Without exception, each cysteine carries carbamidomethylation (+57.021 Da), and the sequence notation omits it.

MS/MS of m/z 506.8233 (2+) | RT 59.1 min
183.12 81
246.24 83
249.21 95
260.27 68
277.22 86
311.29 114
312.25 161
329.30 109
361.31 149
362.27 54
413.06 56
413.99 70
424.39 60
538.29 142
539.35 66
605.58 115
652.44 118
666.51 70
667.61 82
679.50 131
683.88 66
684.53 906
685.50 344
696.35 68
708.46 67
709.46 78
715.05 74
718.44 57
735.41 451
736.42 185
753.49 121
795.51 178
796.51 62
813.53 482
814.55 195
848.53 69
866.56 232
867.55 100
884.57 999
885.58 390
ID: KAEPLLTLK
Estimated confidence: 0.99
Also possible: none
Mods: none
Formula: C47H85N11O13
Theoretical neutral mass: 1011.6328 Da
Share of listed intensity explained: 75%
Bond coverage: 7 of 8
Protein's organism: Bdellovibrio bacteriovorus
Order not fixed by the main ion series: P4-L5
Interpreted peaks:
- 884.57: y8
- 684.53: y6
- 813.53: y7
- 735.41: b7-H2O
- 885.58: y8 isotope
- 685.50: y6 isotope
- 866.56: b8
- 814.55: y7 isotope
- 795.51: y7-H2O
- 312.25: b3-NH3
- 361.31: y3
- 753.49: b7
- 652.44: b6
- 311.29: b3-H2O
- 329.30: b3
- 183.12: b2-NH3
- 666.51: y6-H2O
- 848.53: b8-H2O
- 260.27: y2
- 539.35: b5

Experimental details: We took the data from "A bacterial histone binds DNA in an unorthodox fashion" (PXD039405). Sample conditions: organism: Bdellovibrio bacteriovorus; material: cells; extract: sucrose gradient top fraction (soluble cytosolic proteins); method: LTQ Orbitrap Velos, CID, 120 min stepped gradient. Proteins were subjected to digestion with trypsin. Fragmentation = CID. Expect fragment mass errors of up to 0.5 m/z.